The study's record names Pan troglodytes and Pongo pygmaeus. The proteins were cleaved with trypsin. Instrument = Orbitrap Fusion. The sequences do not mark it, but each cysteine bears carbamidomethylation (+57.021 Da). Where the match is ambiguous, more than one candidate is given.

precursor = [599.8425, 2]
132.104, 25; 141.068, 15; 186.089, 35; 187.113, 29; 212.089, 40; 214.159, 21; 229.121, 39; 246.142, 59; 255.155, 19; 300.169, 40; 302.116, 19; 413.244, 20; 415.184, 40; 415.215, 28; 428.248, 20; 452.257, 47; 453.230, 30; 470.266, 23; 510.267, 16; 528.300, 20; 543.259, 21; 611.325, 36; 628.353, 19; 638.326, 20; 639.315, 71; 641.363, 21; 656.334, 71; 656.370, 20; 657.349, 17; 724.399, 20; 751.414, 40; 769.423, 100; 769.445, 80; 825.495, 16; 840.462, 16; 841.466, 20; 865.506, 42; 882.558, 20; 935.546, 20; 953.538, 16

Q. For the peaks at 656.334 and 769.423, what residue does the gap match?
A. The distance between the peaks is 113.089, which fits the residue mass of leucine or isoleucine (L/I), 113.084.

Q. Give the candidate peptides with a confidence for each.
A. QLLDWLLANL
Chance of being right: 99%

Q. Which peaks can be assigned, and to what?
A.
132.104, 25 [y1]; 141.068, 15 [?]; 186.089, 35 [?]; 187.113, 29 [?]; 212.089, 40 [?]; 214.159, 21 [a2]; 229.121, 39 [y2-NH3]; 246.142, 59 [y2]; 255.155, 19 [?]; 300.169, 40 [WL internal]; 302.116, 19 [?]; 413.244, 20 [y4-NH3]; 415.184, 40 [?]; 415.215, 28 [?]; 428.248, 20 [?]; 452.257, 47 [b4-H2O]; 453.230, 30 [b4-NH3]; 470.266, 23 [b4]; 510.267, 16 [?]; 528.300, 20 [?]; 543.259, 21 [?]; 611.325, 36 [?]; 628.353, 19 [?]; 638.326, 20 [b5-H2O]; 639.315, 71 [b5-NH3]; 641.363, 21 [?]; 656.334, 71 [b5]; 656.370, 20 [?]; 657.349, 17 [?]; 724.399, 20 [?]; 751.414, 40 [b6-H2O]; 769.423, 100 [b6]; 769.445, 80 [?]; 825.495, 16 [?]; 840.462, 16 [?]; 841.466, 20 [?]; 865.506, 42 [?]; 882.558, 20 [?]; 935.546, 20 [b8-H2O]; 953.538, 16 [b8]

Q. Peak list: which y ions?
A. y1 and y2.

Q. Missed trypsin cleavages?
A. Count: 0.

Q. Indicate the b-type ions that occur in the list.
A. b4, b5, b6 and b8.